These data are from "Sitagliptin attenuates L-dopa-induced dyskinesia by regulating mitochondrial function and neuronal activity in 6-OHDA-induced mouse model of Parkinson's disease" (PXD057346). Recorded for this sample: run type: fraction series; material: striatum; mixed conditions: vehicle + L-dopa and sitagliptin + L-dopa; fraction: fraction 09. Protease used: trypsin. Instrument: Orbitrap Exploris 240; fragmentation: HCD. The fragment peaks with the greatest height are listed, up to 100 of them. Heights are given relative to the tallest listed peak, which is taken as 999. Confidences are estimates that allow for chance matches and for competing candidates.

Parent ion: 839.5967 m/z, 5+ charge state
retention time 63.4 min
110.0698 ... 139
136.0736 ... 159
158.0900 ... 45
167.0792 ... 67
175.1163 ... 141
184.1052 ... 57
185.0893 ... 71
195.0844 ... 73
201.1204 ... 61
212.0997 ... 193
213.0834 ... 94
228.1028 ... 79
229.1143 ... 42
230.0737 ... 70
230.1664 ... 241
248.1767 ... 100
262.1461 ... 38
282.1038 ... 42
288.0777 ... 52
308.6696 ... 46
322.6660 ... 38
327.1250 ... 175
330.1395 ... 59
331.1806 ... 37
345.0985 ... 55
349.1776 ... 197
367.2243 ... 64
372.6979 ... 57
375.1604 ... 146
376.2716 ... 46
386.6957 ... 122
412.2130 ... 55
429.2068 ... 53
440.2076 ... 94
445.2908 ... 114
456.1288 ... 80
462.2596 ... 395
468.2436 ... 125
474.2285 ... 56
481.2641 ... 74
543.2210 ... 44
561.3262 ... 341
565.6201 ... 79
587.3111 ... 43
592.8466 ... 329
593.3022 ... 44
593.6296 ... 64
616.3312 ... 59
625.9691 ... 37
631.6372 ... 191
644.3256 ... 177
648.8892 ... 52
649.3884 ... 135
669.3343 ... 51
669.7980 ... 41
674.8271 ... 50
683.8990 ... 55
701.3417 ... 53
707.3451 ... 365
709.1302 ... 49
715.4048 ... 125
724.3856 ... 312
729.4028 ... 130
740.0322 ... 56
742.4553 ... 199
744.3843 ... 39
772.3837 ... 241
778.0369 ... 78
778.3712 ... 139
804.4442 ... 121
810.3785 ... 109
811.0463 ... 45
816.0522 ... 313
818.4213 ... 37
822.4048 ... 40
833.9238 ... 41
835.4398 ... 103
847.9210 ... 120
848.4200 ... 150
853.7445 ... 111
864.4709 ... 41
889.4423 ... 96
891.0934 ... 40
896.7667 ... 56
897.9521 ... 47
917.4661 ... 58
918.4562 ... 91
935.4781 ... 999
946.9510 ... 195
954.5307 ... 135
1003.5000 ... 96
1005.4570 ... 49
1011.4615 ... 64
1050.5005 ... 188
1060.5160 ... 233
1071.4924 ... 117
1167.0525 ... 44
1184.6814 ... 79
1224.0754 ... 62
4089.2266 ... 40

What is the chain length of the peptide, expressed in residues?
Residue count: 34.

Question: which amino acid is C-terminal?
Arginine, R.

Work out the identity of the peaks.
y1 175.1163 | y2 262.1461 | y3 349.1776 | y4 462.2596 | y5 561.3262 | y6 724.3856 | y8 935.4781 | y8++ 468.2436 | y9 1050.5005 | b1 367.2243 | b3 481.2641 | b4 644.3256 | b4++ 322.6660 | b5 772.3837 | b5++ 386.6957 | b8 1071.4924 | b11++ 847.9210 | b11+++ 565.6201 | b12++ 889.4423 | b12+++ 593.3022 | b13++ 946.9510 | b13+++ 631.6372 | b14++ 1003.5000 | b14+++ 669.3343 | b15++ 1060.5160 | b15+++ 707.3451 | b17+++ 778.0369 | b18+++ 816.0522 | b19+++ 853.7445 | y1-NH3 158.0900 | y8-H2O 917.4661 | y8-NH3 918.4562 | a4 616.3312 | a5 744.3843 | PS-H2O internal 167.0792 | NP-CO internal 184.1052 | PS internal 185.0893 | LS internal 201.1204 | NP internal 212.0997 | PD internal 213.0834 | DL internal 229.1143 | DN internal 230.0737 | GDD internal 288.0777 | NPD internal 327.1250 | GGDD internal 345.0985 | PNY internal 375.1604 | DLNP internal 440.2076 | PNYV internal 474.2285 | PNYVL internal 587.3111 | imm(H) 110.0698 | imm(Y) 136.0736 | tag ion 230.1664 | b17+++ iso1 778.3712 | b11++ iso1 848.4200

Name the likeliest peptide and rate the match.
(+229.16)-HGGYQPSDEHK(+229.16)T(-18.01)DLNPDNLQGGDDLDPNYVLSSR
P(correct): 0.85
Could also be: nothing close

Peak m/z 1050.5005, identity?
At m/z 1050.5005 the ion is y9, which denotes the last 9 residues (DPNYVLSSR), charge 1+.

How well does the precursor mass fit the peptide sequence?
The computed m/z is 839.6091; the error is therefore -14.8 ppm.